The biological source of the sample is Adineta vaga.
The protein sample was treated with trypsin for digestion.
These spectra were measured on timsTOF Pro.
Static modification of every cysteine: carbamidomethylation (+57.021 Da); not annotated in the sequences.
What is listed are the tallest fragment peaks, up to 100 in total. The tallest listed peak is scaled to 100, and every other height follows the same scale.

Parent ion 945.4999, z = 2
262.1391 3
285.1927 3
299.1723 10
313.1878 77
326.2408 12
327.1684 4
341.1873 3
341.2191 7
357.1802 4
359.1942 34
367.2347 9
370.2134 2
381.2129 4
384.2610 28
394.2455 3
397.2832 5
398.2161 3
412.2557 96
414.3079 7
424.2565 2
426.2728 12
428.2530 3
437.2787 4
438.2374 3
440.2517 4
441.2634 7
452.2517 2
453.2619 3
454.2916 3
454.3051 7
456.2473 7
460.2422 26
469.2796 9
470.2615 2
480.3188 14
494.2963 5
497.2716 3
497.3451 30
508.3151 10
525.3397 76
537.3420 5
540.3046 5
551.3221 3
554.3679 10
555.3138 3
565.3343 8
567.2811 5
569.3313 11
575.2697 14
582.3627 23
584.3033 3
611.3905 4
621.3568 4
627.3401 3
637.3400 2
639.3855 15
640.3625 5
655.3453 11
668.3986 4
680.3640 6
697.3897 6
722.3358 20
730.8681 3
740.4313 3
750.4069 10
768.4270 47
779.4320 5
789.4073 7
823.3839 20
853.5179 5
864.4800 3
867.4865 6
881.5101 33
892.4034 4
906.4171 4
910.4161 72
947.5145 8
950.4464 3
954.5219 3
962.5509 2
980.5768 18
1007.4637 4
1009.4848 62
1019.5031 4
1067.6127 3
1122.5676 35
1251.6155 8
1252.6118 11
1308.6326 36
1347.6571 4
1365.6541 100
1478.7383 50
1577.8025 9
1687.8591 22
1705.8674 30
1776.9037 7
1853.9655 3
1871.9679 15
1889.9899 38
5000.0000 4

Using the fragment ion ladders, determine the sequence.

Since the precursor at m/z 945.4999 has charge 2+, its neutral mass is 1888.985 Da.

y fragments, read from the C-terminus, starting with one water and one proton (19.018):
y2 262.1391: +243.1213 = a gap consistent with D + K, or R + S
y3 359.1942: +97.0551 = P
y4 460.2422: +101.0480 = T
y5 575.2697: +115.0275 = D
y6 722.3358: +147.0661 = F
y7 823.3839: +101.0481 = T
y8 910.4161: +87.0322 = S
y9 1009.4848: +99.0687 = V
y10 1122.5676: +113.0828 = L/I
y11 1251.6155: +129.0479 = E
y12 1308.6326: +57.0171 = G
y13 1365.6541: +57.0215 = G
y14 1478.7383: +113.0842 = L/I
y15 1577.8025: +99.0642 = V
y16 1705.8674: +128.0649 = Q
y17 1776.9037: +71.0363 = A
From the final y ion to the whole peptide (MH+): 113.09 = L/I

We read the b series from the N-terminus, starting from a proton (1.007):
b ion 313.1878: +312.1805 = an unread stretch
b ion 412.2557: +99.0679 = V
b ion 525.3397: +113.0840 = L/I
b ion 582.3627: +57.0230 = G
b ion 639.3855: +57.0228 = G
b ion 768.4270: +129.0415 = E
b ion 881.5101: +113.0831 = L/I
b ion 980.5768: +99.0667 = V
b ion 1067.6127: +87.0359 = S

Reading, N- to C-terminus: LAQVLGGELVSTFDTP<gap 243.1213> (unresolved stretches are given as masses). I and L are not distinguished.

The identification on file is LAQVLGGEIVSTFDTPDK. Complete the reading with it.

The gap of 243.1213 is DK, calculated 243.122.
Its calculated mass is 1888.978 Da, and the precursor gives 1888.985.

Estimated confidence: confident
Peak identities:
262.1391 y2
359.1942 y3
460.2422 y4
575.2697 y5
722.3358 y6
823.3839 y7
910.4161 y8
1009.4848 y9
1122.5676 y10
1251.6155 y11
1308.6326 y12
1365.6541 y13
1478.7383 y14
1577.8025 y15
789.4073 y15^2
1705.8674 y16
1776.9037 y17
313.1878 b3
412.2557 b4
525.3397 b5
582.3627 b6
639.3855 b7
768.4270 b8
881.5101 b9
980.5768 b10
1067.6127 b11
892.4034 y8-H2O
730.8681 y14-H2O^2
1687.8591 y16-H2O
394.2455 b4-H2O
508.3151 b5-NH3
565.3343 b6-NH3
864.4800 b9-NH3
285.1927 a3
384.2610 a4
497.3451 a5
554.3679 a6
611.3905 a7
740.4313 a8
853.5179 a9
1889.9899 p
299.1723 internal AQV
341.2191 internal QVL
357.1802 internal LGGE
1252.6118 y11 M+1